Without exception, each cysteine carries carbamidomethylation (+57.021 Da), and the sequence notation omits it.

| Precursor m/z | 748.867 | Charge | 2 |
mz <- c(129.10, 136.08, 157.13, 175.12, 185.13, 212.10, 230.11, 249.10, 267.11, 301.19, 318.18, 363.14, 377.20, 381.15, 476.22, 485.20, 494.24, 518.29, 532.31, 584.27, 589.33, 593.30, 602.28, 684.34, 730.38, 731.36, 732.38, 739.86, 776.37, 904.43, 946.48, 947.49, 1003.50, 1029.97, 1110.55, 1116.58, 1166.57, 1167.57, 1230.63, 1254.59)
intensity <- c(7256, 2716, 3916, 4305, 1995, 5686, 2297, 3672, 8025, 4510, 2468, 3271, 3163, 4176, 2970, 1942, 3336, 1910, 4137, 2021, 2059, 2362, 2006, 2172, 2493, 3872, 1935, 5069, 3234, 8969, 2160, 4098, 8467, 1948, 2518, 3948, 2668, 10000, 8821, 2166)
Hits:
#1 EHNLVQNAVDAMR, probability 99%
Theoretical neutral mass: 1495.7202 Da
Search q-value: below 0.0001
What each peak is: 175.12 (y1); 249.10 (b2-H2O); 267.11 (b2); 363.14 (b3-H2O); 377.20 (y3); 381.15 (b3); 476.22 (b4-H2O); 494.24 (b4); 593.30 (b5); 684.34 (y12++); 739.86 (p-H2O++); 776.37 (y7); 904.43 (y8); 1003.50 (y9); 1116.58 (y10); 1230.63 (y11)
Probably co-isolated: ATGVGYDELATVNGK, charge 2, m/z 747.88; its peaks: 230.11 (b3); 318.18 (y3); 518.29 (y5); 589.33 (y6); 946.48 (y9); 1166.57 (y11)

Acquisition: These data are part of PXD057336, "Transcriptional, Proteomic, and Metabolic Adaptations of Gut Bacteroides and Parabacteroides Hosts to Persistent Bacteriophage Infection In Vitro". Digest: trypsin. Mass spectrometer: Orbitrap Exploris 480. Fragmentation method: HCD.